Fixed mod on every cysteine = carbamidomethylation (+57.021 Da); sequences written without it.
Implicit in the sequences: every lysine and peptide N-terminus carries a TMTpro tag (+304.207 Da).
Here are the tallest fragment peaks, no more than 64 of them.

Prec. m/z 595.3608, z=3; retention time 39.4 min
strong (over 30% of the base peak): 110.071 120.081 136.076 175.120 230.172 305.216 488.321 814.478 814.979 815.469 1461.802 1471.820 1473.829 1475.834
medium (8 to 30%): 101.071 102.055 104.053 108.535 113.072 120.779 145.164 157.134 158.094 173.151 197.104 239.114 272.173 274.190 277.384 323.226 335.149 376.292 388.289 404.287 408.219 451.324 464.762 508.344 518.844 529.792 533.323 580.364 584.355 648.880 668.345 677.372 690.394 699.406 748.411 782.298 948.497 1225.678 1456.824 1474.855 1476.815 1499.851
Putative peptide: VKAEMETLVR
Confidence: almost certain
Modified residues: only the fixed ones | Calculated mass: 1783.0523 Da | Matched intensity: 27% | Cleavages seen: 8 of 9 | Source protein: Dihydropyrimidinase-related protein 5 (Dpysl5, Q9EQF6) | Neutral mass: 1783.061 Da | Order taken from the database: A3-E4
Marked peaks:
y1	175.120
y2	274.190
y4	488.321
y6	748.411
y8	948.497
b1	404.287
b4(2+)	518.844
b5(2+)	584.355
b6(2+)	648.880
b7(2+)	699.406
y1-NH3	158.094
b7-H2O(2+)	690.394
a1	376.292
imm E	102.055
imm M	104.053
whole tag	305.216

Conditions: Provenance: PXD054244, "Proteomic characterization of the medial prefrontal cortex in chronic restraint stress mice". organism=Mus musculus. Sample details: material: medial prefrontal cortex. Digest: trypsin. These spectra were measured on Orbitrap Fusion Lumos.